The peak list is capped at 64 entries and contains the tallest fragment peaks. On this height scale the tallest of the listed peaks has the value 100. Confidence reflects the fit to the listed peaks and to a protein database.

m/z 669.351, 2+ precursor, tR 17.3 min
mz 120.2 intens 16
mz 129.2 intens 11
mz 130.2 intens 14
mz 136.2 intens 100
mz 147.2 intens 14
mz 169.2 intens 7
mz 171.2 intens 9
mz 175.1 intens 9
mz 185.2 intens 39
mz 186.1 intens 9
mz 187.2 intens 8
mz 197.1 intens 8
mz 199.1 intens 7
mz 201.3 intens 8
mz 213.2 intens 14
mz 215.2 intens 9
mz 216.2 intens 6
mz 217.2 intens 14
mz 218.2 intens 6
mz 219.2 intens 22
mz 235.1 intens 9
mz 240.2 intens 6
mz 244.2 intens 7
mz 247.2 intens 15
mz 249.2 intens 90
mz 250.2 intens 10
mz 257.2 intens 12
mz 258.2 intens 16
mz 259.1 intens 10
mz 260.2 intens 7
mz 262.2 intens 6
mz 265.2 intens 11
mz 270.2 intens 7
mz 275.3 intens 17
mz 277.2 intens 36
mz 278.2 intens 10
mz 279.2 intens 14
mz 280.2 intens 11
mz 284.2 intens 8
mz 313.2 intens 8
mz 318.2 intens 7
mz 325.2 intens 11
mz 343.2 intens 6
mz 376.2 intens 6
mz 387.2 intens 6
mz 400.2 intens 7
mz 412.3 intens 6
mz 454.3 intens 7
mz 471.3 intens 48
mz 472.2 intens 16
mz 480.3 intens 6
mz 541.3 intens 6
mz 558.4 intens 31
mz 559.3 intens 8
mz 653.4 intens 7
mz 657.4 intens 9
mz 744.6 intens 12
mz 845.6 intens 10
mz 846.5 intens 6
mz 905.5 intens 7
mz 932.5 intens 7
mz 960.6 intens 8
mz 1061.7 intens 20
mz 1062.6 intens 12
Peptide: YLTDTSVSPVQK - very strong, 99%
PTMs: none
Formula: C59H96N14O21
Theoretical neutral mass: 1336.6874 Da
Matched intensity: 45%
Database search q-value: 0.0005
Protein match: Uncharacterized protein C05D11.1 isoform X1 (LOC411714, A0A7M7LR88)
Assigned peaks:
mz 120.2 intens 16 [?]
mz 129.2 intens 11 [y1-H2O]
mz 130.2 intens 14 [y1-NH3]
mz 136.2 intens 100 [?]
mz 147.2 intens 14 [y1]
mz 169.2 intens 7 [?]
mz 171.2 intens 9 [?]
mz 175.1 intens 9 [?]
mz 185.2 intens 39 [?]
mz 186.1 intens 9 [?]
mz 187.2 intens 8 [?]
mz 197.1 intens 8 [?]
mz 199.1 intens 7 [?]
mz 201.3 intens 8 [?]
mz 213.2 intens 14 [?]
mz 215.2 intens 9 [?]
mz 216.2 intens 6 [?]
mz 217.2 intens 14 [?]
mz 218.2 intens 6 [?]
mz 219.2 intens 22 [?]
mz 235.1 intens 9 [?]
mz 240.2 intens 6 [?]
mz 244.2 intens 7 [?]
mz 247.2 intens 15 [?]
mz 249.2 intens 90 [a2]
mz 250.2 intens 10 [?]
mz 257.2 intens 12 [y2-H2O]
mz 258.2 intens 16 [y2-NH3]
mz 259.1 intens 10 [?]
mz 260.2 intens 7 [?]
mz 262.2 intens 6 [?]
mz 265.2 intens 11 [?]
mz 270.2 intens 7 [?]
mz 275.3 intens 17 [y2]
mz 277.2 intens 36 [b2]
mz 278.2 intens 10 [?]
mz 279.2 intens 14 [?]
mz 280.2 intens 11 [?]
mz 284.2 intens 8 [?]
mz 313.2 intens 8 [?]
mz 318.2 intens 7 [?]
mz 325.2 intens 11 [?]
mz 343.2 intens 6 [?]
mz 376.2 intens 6 [?]
mz 387.2 intens 6 [?]
mz 400.2 intens 7 [?]
mz 412.3 intens 6 [?]
mz 454.3 intens 7 [y4-NH3]
mz 471.3 intens 48 [y4]
mz 472.2 intens 16 [y4 isotope]
mz 480.3 intens 6 [?]
mz 541.3 intens 6 [?]
mz 558.4 intens 31 [y5]
mz 559.3 intens 8 [y5 isotope]
mz 653.4 intens 7 [a6]
mz 657.4 intens 9 [y6]
mz 744.6 intens 12 [y7]
mz 845.6 intens 10 [y8]
mz 846.5 intens 6 [y8 isotope]
mz 905.5 intens 7 [?]
mz 932.5 intens 7 [?]
mz 960.6 intens 8 [y9]
mz 1061.7 intens 20 [y10]
mz 1062.6 intens 12 [y10 isotope]

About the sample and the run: Sample source (organism): Apis mellifera. Experimental condition: material: hemocytes; extract: cell-surface tryptic shaving peptides. Digest: trypsin. Measured on Orbitrap Exploris 240 (HCD). MS2 resolution: low (0.5 m/z tolerance).